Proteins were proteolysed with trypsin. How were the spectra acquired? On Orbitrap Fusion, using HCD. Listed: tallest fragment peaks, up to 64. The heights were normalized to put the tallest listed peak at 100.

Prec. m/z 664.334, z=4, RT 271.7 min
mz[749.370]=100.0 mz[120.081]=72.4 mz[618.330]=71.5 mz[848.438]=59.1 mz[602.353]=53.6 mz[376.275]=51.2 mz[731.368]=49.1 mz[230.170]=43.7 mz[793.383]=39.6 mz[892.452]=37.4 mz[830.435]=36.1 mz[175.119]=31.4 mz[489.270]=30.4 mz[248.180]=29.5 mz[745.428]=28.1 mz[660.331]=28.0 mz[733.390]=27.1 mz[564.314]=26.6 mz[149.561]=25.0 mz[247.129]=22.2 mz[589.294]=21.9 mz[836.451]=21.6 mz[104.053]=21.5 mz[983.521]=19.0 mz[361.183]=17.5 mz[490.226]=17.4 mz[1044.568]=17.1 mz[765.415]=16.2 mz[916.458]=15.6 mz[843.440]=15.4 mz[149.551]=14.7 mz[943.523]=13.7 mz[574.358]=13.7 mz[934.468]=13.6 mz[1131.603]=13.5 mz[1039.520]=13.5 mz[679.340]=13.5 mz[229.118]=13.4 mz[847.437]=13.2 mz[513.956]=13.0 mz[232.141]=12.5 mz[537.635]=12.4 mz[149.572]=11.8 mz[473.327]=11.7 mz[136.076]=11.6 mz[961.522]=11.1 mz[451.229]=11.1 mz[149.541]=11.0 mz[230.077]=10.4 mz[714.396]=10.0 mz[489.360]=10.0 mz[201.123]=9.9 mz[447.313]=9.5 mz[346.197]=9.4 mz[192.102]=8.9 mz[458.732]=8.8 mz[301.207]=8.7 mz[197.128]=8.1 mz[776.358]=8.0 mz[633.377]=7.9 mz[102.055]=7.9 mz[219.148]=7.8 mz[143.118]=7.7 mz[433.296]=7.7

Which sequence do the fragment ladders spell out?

Precursor at m/z 664.334 and 4+, hence neutral mass 2653.307 Da.

We read the y series from the C-terminus, starting from water plus a proton (19.018):
y1 175.119: +156.101 = R
y2 232.141: +57.022 = G
y3 361.183: +129.042 = E
y4 490.226: +129.043 = E
y5 589.294: +99.068 = V
y6 660.331: +71.037 = A
y7 731.368: +71.037 = A
y8 830.435: +99.067 = V
y9 943.523: +113.088 = L/I
y10 1044.568: +101.045 = T
y11 1131.603: +87.035 = S
The whole peptide (MH+) lies 1522.71 above the last y ion, matching a stretch of undetermined residues

Stepping through the b ions from the N-terminus, beginning from a proton (1.007):
b? 618.330: +617.323 = a stretch of undetermined residues
b? 749.370: +131.040 = M
b? 848.438: +99.068 = V
b? 961.522: +113.084 = L/I

b 961.522 plus y 1131.603 differs from the neutral mass plus two protons by 562.20 = a stretch of undetermined residues

So far the sequence reads [617.323 Da]MVL[562.20 Da]STLVAAVEEGR, with masses in place of the unread parts. Any L could be I.

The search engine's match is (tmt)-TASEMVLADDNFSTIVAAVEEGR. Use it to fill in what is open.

The gap of 617.323 is (tmt)-TASE, calculated 617.322.
The gap of 562.20 is ADDNF, calculated 562.202.
Peptide mass: 2653.311 Da (calculated).

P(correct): 99%
What each peak is: 749.370 is b5 | 120.081 is F immonium | 618.330 is b4 | 848.438 is b6 | 731.368 is y7 | 230.170 is tag ion | 830.435 is y8 | 175.119 is y1 | 660.331 is y6 | 589.294 is y5 | 104.053 is M immonium | 361.183 is y3 | 490.226 is y4 | 1044.568 is y10 | 943.523 is y9 | 1131.603 is y11 | 229.118 is internal-VE | 232.141 is y2 | 961.522 is b7 | 230.077 is internal-DN | 201.123 is internal-VE-28 | 102.055 is E immonium